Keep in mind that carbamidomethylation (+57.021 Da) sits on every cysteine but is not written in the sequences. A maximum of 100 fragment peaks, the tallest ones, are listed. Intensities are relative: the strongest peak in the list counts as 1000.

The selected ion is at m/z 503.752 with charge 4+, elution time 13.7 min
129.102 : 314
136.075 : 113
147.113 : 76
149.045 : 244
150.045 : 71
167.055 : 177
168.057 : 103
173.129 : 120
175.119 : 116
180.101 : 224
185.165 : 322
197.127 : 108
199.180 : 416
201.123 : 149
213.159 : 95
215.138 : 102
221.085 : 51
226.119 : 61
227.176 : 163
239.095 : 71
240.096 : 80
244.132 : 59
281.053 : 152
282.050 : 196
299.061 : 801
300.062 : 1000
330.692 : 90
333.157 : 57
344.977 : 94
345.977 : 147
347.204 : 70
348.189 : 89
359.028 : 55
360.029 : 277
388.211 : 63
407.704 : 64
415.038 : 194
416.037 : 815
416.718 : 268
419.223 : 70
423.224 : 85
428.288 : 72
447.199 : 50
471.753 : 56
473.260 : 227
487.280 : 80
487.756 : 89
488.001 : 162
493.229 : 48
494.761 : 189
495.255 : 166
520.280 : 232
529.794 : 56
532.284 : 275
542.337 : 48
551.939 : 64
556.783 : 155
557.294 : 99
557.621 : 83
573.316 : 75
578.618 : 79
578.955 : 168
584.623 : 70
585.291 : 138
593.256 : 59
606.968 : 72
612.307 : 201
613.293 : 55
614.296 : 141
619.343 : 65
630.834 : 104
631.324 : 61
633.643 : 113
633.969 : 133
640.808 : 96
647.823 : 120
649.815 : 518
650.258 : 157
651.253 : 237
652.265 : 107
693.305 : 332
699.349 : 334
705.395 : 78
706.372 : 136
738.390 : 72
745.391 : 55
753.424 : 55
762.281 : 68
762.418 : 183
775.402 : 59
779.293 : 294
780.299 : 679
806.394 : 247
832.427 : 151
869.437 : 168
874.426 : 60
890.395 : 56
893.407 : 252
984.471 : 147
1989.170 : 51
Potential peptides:
1. LM[Oxidation]EM[Oxidation]SKDSLLGDKGQTAR [very likely]
Modified residues: oxidation on M2 and oxidation on M4 | Backbone bonds with an ion: 13 of 17 | Protein: DNA replication licensing factor MCM7 (MCM7, P33993) | Position in protein: 636-653 | Taxon: Homo sapiens | Precursor neutral mass: 2010.979 Da
Matched peaks: {"175.119": "y_1", "347.204": "y_3", "532.284": "y_5", "330.692": "y_6++", "775.402": "y_7", "388.211": "y_7++", "832.427": "y_8", "416.718": "y_8++", "473.260": "y_9++", "529.794": "y_10++", "573.316": "y_11++", "630.834": "y_12++", "738.390": "y_14++", "584.623": "y_16+++", "633.643": "y_17+++", "613.293": "b_17+++", "197.127": "b_2-CH4SO", "890.395": "b_8-CH4SO"}

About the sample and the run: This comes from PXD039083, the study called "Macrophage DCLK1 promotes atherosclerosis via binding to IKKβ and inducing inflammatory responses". Species: Homo sapiens. Lysates of 293T cells transfected with Flag-DCLK1 were immunoprecipitated with anti-Flag antibody or control IgG on Protein A+G agarose; LC-MS/MS on Q Exactive Plus. Experimental condition: strain: HEK293T; material: cell lysate immunoprecipitate; genotype: Flag-DCLK1 overexpression; extract: co-immunoprecipitation. Proteolysis: trypsin. Spectra were acquired by HCD fragmentation; the instrument was Q Exactive Plus.